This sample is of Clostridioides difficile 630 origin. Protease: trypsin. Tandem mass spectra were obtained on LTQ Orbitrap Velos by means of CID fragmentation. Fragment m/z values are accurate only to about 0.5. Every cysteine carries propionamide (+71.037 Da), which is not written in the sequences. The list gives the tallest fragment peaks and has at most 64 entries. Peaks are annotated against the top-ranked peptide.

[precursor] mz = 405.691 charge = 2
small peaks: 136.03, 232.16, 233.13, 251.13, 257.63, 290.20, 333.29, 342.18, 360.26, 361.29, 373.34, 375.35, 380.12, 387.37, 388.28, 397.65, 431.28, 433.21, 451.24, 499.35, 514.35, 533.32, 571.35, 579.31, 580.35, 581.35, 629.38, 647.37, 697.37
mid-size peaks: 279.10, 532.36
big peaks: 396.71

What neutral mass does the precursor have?
A neutral mass of 809.367 Da follows from (m/z − 1.00728) × 2.

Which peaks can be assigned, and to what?
y(2) +GR = 232.16, y(3) +Q = 360.26, y(4) +A = 431.28, y(5) +T = 532.36, y(6) +D = 647.37, b(2) +YD = 279.10, b(3) +T = 380.12, a(2) = 251.13, precursor-H2O 2+ = 396.71, y(3) 13C = 361.29, y(5) 13C = 533.32

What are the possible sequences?
YDTAQGR (confidence 0.99)